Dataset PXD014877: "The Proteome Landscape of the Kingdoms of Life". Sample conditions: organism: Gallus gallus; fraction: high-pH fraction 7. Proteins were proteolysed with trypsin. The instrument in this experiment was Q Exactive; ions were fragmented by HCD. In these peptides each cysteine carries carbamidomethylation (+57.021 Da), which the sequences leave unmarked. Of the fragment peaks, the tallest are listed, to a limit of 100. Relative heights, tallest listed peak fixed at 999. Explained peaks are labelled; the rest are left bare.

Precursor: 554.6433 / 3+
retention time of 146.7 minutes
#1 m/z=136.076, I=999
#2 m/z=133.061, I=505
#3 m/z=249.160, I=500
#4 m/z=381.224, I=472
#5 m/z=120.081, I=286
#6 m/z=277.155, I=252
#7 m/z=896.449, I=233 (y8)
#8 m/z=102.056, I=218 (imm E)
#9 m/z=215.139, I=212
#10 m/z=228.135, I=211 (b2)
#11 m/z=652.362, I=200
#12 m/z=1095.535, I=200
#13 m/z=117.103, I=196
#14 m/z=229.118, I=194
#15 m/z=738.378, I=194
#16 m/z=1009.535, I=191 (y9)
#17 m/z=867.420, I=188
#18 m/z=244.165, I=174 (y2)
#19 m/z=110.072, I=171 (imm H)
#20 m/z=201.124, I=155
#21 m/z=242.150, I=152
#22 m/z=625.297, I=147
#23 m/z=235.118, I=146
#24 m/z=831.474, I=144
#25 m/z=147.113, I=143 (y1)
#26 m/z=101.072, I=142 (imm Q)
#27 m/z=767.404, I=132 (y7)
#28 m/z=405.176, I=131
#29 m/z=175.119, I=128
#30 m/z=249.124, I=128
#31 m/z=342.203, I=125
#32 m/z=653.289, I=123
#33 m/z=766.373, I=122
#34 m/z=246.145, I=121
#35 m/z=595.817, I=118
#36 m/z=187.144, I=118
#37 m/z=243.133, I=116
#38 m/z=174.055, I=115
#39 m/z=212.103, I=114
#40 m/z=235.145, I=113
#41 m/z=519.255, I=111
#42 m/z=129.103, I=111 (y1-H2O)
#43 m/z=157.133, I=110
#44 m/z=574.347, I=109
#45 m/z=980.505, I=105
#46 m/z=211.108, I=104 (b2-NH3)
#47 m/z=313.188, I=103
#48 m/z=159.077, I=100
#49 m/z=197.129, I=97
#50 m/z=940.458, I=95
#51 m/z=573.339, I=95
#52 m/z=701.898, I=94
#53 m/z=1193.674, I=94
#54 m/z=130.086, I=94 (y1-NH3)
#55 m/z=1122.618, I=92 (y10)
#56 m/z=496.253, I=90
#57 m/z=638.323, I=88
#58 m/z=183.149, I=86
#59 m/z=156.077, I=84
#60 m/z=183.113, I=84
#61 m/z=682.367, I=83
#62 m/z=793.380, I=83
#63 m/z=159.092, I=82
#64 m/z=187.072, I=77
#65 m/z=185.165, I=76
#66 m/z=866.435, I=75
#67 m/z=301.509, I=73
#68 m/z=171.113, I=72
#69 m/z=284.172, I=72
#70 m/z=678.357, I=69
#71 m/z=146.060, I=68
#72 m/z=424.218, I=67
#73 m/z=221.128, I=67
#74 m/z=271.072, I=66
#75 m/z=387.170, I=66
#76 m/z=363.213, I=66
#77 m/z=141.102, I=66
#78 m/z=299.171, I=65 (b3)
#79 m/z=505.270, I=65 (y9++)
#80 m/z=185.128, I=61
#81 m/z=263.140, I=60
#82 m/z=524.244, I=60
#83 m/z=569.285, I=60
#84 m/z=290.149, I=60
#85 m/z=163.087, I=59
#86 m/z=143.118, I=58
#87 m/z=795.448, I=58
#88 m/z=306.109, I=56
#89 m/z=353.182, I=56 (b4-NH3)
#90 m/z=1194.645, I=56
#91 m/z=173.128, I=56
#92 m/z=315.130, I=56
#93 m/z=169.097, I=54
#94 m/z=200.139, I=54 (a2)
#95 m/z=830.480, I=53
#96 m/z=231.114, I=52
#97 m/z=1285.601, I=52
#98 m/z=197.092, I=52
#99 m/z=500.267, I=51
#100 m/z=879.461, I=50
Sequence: VQAAVALLEDSAHLPK [0.90]
Mods: none; Monoisotopic mass: 1660.9148 Da; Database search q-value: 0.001; Residues whose order the peaks leave open: V1-Q2, A4-A6, D10-L14